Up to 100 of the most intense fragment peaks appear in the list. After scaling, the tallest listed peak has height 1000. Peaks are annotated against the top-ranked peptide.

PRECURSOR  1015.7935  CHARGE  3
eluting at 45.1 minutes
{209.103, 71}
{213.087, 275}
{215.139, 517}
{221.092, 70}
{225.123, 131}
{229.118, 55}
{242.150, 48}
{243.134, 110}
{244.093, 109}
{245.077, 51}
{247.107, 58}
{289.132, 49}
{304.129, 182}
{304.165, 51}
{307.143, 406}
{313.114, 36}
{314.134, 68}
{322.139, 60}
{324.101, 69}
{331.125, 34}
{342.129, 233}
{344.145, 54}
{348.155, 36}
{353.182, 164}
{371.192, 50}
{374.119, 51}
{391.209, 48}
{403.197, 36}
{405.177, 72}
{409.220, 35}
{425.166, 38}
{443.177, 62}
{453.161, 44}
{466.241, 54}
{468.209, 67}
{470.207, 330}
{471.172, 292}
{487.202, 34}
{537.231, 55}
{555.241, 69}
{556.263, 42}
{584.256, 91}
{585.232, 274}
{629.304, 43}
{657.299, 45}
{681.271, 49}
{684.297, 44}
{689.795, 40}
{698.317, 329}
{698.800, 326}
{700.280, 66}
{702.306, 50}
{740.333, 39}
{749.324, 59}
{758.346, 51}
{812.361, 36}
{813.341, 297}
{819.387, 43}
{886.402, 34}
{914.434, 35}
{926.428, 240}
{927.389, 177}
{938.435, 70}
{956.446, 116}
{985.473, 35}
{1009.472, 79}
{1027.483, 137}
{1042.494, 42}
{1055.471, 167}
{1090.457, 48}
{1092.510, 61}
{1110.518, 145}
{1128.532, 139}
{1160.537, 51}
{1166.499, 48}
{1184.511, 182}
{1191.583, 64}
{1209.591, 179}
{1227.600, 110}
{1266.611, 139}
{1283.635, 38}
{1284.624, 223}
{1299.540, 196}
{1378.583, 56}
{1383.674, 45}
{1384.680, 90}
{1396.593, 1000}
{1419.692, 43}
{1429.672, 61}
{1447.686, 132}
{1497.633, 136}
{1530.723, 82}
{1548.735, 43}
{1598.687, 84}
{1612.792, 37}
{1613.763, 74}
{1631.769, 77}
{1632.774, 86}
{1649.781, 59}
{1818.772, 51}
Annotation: 1396.593 y11 | 215.139 a2 | 307.143 y2 | 470.207 y3 | 698.317 y5 | 698.800 y11^2 | 813.341 y6 | 471.172 internal PDEE | 213.087 internal PD | 585.232 y4 | 926.428 y7 | 342.129 internal PDE | 1284.624 b12 | 1299.540 y10 | 304.129 internal GYT-H2O | 1184.511 y9 | 1209.591 b11-H2O | 1055.471 y8 | 353.182 b3-H2O | 1110.518 b10-H2O | 1128.532 b10 | 1266.611 b12-H2O | 1027.483 b9 | 1497.633 y12 | 1447.686 b13 | 225.123 b2-H2O | 956.446 b8 | 243.134 b2 | 1227.600 b11 | 244.093 internal QD | 584.256 internal PDEEL | 1632.774 b15-H2O iso1 | 1598.687 y13 | 1530.723 b14-H2O | 1009.472 b9-H2O | 1631.769 b15-H2O | 209.103 internal HA | 938.435 b8-H2O | 221.092 internal GY | 324.101 internal YC(+57.02) | 555.241 b5-H2O | 314.134 internal TPD | 468.209 b4-H2O | 443.177 internal TPDE | 1429.672 b13-H2O | 322.139 internal GYT | 1649.781 b15 | 749.324 y12^2 | 1378.583 y11-H2O | 229.118 internal LD | 344.145 internal DLD | 1818.772 y15 | 245.077 internal DE | 374.119 internal DEE | 371.192 b3 | 702.306 b6-H2O | 289.132 y2-H2O | 242.150 internal IQ | 1166.499 y9-H2O | 819.387 b7 | 1419.692 a13 | 1548.735 b14 | 689.795 y11-H2O^2 | 313.114 internal QDS-H2O | 409.220 internal VHAT | 331.125 internal QDS | 487.202 internal DEEL
Plausible peptides: {"EIQDSFVHATVGYTTPDEELDLDYC(+57.02)K": 0.99}
Modified residues: carbamidomethylation on C25
Chemical formula: C133H197N31O49S
Calculated monoisotopic mass: 3044.3597 Da
Intensity explained: 84%
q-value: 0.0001
Source protein: 3-oxoacyl-[acyl-carrier-protein] synthase 2 (fabF, A0AAQ2Z629)
Protein positions: 355-380
Residues the ladder does not order: E1-I2, D4-V7, C25-K26

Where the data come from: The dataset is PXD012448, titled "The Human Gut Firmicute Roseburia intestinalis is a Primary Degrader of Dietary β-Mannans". Sample species: Roseburia intestinalis L1-82. Sample conditions: strain: L1-82; genome: PRJNA30005; medium: YCFA with 0.5% glucose; time: mid-exponential phase. Digestion of the proteins employed trypsin. Instrument: Q Exactive, HCD.